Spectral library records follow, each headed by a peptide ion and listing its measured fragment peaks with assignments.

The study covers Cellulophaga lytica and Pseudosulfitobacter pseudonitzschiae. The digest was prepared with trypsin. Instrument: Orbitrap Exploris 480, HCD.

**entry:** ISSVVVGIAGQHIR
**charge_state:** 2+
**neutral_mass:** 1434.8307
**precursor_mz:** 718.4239
105.619=3;
129.102=8;
136.076=4;
147.113=4;
171.113=5 <internal GI>;
175.119=4 <y1>;
187.108=3 <internal SV>;
201.123=6 <b2>;
244.091=6;
252.134=4;
256.130=4 <internal SSV-H2O>;
261.156=11;
270.145=17 <b3-H2O>;
274.140=5 <internal SSV>;
285.156=8;
286.178=4 <internal SVV>;
288.153=5 <b3>;
341.218=5 <internal VGIA>;
355.197=5;
359.120=4;
359.229=8 <a4>;
369.214=18 <b4-H2O>;
370.213=3;
373.209=20 <internal SSVV>;
387.224=11 <b4>;
399.116=3;
414.200=4;
416.141=3;
424.217=10;
426.246=3 <y8²⁺>;
454.265=4;
458.299=6 <a5>;
468.282=9 <b5-H2O>;
472.277=8;
475.780=7 <y9²⁺>;
486.293=12 <b5>;
494.188=4;
495.258=12;
512.200=5;
525.313=7 <y10²⁺>;
529.221=6;
606.286=4;
610.343=22 <y5>;
618.366=5 <y12²⁺>;
623.317=9;
624.303=4;
661.887=4 <y13²⁺>;
681.381=33 <y6>;
682.376=5;
708.843=3;
709.334=6;
736.399=5;
793.422=32;
794.443=26;
834.464=3 <y8-NH3>;
851.486=100 <y8>;
906.506=14;
950.555=77 <y9>;
1021.533=16;
1049.623=45 <y10>;
1148.680=5;
1150.575=6;
1235.724=6 <y12>;
1321.643=7
Match confidence: 0.99

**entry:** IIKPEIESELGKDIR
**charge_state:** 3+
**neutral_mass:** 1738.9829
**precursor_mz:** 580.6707
101.071=7;
102.055=5 <imm. E>;
129.102=98;
130.087=6;
136.076=25;
147.113=13;
159.113=24;
175.119=6 <y1>;
187.108=7;
192.102=5;
199.108=6 <internal PE-CO>;
199.181=39 <a2>;
227.103=18 <internal PE>;
227.176=10 <b2>;
237.123=7;
242.186=8 <internal IK>;
260.197=4;
288.203=66 <y2>;
340.188=8 <internal PEI>;
351.219=6 <y6²⁺>;
403.228=5 <y3>;
462.580=5 <y12³⁺>;
469.226=6 <internal PEIE>;
477.780=4;
478.278=11;
478.779=12;
499.606=7;
505.280=26 <y13³⁺>;
588.347=25 <y5>;
613.819=7;
616.387=4;
617.384=5;
644.841=7 <y11²⁺>;
674.396=4;
684.362=5 <y12-H2O²⁺>;
685.301=4 <internal PEIESE>;
693.368=100 <y12²⁺>;
699.400=4;
701.435=13 <y6>;
716.468=4;
726.901=5 <b13²⁺>;
738.907=6;
748.409=5 <y13-H2O²⁺>;
748.907=7 <y13-NH3²⁺>;
757.416=49 <y13²⁺>;
760.381=4;
789.431=11;
813.397=5;
814.440=5;
830.479=5 <y7>;
844.502=5;
845.502=9;
917.506=16 <y8>;
956.540=7;
972.559=4;
973.562=9;
974.562=11;
1039.575=4 <b9>;
1046.550=15 <y9>;
1047.540=7;
1098.531=20;
1159.638=11 <y10>;
1226.631=5;
1288.662=4
Match confidence: 0.99

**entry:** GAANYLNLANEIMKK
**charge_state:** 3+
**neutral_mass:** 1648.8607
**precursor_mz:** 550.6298
101.071=82 <a2>;
129.066=70 <b2>;
129.102=21 <y1-H2O>;
130.086=8 <y1-NH3>;
136.075=29 <imm. Y>;
141.066=9;
147.113=21 <y1>;
155.081=18;
158.093=11 <internal AN-CO>;
169.061=8;
173.129=100;
183.114=6;
186.087=48 <internal AN>;
200.103=14 <b3>;
200.140=11 <internal LN-CO>;
201.124=21;
228.135=31 <internal LN>;
249.160=15 <internal YL-CO>;
250.118=21 <internal NY-CO>;
260.143=11 <internal MK>;
275.208=10 <y2>;
277.155=8 <internal YL>;
278.114=15 <internal NY>;
299.172=10 <internal NLA>;
304.129=11;
315.129=11 <internal ANE>;
349.151=28 <internal ANY>;
391.197=19 <internal NYL>;
406.248=20 <y3>;
417.215=20;
511.285=7;
519.331=11 <y4>;
522.281=7 <y9-NH3²⁺>;
530.796=31 <y9²⁺>;
575.310=8;
587.338=42 <y10²⁺>;
611.318=11;
648.372=9 <y5>;
660.339=7;
667.847=15;
668.344=26;
668.863=50 <y11²⁺>;
669.373=17;
673.853=9;
717.379=7 <y12-NH3²⁺>;
724.383=8;
724.886=34;
745.393=9 <y6-NH3>;
752.894=12 <y13-NH3²⁺>;
761.409=25 <y13²⁺>;
762.420=53 <y6>;
833.458=65 <y7>;
834.448=21;
921.490=16;
922.488=18;
946.539=41 <y8>;
1020.556=10;
1021.561=11;
1043.564=12 <y9-NH3>;
1044.543=7;
1060.585=72 <y9>;
1173.672=26 <y10>;
1220.636=7;
1221.636=9
Match confidence: 0.99